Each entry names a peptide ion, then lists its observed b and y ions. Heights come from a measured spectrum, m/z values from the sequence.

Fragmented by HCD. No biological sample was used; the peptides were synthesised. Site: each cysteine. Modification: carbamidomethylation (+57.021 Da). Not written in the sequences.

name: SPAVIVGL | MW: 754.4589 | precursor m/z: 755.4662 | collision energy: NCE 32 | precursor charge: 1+
质荷比,相对强度 (%),归属
185.09,9,b2
189.12,2,y2
256.13,77,b3
288.19,4,y3
355.20,100,b4
401.28,2,y4
468.28,64,b5
567.35,13,b6
624.37,6,b7
//

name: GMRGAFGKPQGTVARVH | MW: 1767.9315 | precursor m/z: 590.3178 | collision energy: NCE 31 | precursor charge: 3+
质荷比,相对强度 (%),归属
156.08,34,y1
255.15,4,y2
345.17,7,b3
403.21,6,b8^2
411.25,2,y3
434.24,5,y8^2
451.74,15,b9^2
473.23,5,b5
482.28,13,y4
482.77,100,y9^2
515.77,6,b10^2
544.28,4,b11^2
546.82,3,y10^2
575.33,3,y11^2
581.35,13,y5
594.80,2,b12^2
620.30,16,b6
644.33,2,b13^2
648.86,1,y12^2
677.32,28,b7
682.40,12,y6
712.89,5,y14^2
739.42,62,y7
757.90,6,b15^2
805.41,91,b8
867.48,18,y8
964.53,22,y9
//

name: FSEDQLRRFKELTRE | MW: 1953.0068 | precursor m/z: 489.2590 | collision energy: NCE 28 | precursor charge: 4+
质荷比,相对强度 (%),归属
235.11,3,b2
492.62,5,y11^3
530.96,5,y12^3
573.98,34,y13^3
602.99,100,y14^3
//

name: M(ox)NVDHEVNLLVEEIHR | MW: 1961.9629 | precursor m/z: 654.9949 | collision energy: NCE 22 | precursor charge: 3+
质荷比,相对强度 (%),归属
391.71,20,y6^2
478.20,40,b8^2
534.74,100,b9^2
554.30,20,y4
591.28,40,b10^2
683.35,80,y5
782.42,100,y6
895.50,20,y7
1068.48,40,b9
//

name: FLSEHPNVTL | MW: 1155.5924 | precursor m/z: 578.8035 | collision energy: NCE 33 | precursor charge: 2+
质荷比,相对强度 (%),归属
132.10,40,y1
233.15,16,y2
261.16,35,b2
348.19,3,b3
413.20,12,b7^2
448.73,17,y8^2
462.73,4,b8^2
477.23,3,b4
513.26,4,b9^2
543.31,41,y5
614.29,52,b5
680.37,9,y6
711.35,3,b6
809.42,3,y7
825.39,46,b7
896.45,100,y8
924.46,53,b8
1009.53,15,y9
1025.51,12,b9
//